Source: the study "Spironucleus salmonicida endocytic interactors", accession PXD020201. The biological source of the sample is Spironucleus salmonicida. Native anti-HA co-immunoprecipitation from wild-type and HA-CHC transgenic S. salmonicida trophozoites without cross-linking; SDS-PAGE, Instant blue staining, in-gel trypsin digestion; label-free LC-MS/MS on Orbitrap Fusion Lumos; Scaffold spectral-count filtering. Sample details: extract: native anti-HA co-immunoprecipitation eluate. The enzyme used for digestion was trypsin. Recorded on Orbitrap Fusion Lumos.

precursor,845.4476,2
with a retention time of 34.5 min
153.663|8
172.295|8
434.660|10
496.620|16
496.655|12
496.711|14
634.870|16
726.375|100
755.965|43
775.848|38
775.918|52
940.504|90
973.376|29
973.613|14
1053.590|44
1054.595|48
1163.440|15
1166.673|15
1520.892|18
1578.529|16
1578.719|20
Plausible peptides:
  TAGMYLITIPDELPR 90%
Formula: C76H124N18O23S | Monoisotopic mass: 1688.8807 Da | Precursor error: -0.1 ppm | Cleavages seen: 4 of 14 | Source protein: Clathrin heavy chain (SS50377_14164, V6LQ88) | Residues: 1452-1466 | Taxon: Spironucleus salmonicida
Fragment ions: {"y(6)": 726.375, "y(8)": 940.504, "y(9)": 1053.590, "y(10)": 1166.673, "y(9) iso1": 1054.595}